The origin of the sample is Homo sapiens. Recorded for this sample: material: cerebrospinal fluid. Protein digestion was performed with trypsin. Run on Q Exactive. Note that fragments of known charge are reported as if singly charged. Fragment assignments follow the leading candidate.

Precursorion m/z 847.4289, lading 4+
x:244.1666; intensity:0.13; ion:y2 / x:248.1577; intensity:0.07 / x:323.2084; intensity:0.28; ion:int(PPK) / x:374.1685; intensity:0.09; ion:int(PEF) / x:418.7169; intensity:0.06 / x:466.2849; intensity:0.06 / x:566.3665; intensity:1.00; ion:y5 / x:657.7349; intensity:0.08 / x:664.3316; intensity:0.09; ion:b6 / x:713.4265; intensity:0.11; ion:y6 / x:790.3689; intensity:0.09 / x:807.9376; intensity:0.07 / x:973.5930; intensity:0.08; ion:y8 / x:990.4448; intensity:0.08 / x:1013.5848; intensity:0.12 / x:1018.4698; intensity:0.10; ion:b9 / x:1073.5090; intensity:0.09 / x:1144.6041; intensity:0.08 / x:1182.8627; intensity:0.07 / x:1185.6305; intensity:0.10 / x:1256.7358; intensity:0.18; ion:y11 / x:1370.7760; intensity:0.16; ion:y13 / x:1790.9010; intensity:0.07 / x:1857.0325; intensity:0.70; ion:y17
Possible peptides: {"VESKYGPPC[Carbamidomethyl]PSC[Carbamidomethyl]PAPEFLGGPSVFLFPPKPK": "90%"}
Intensity explained: 73%
Bonds covered: 9 of 30
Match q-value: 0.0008
Protein: Immunoglobulin heavy constant gamma 4 (IGHG4, P01861)
Protein's organism: Homo sapiens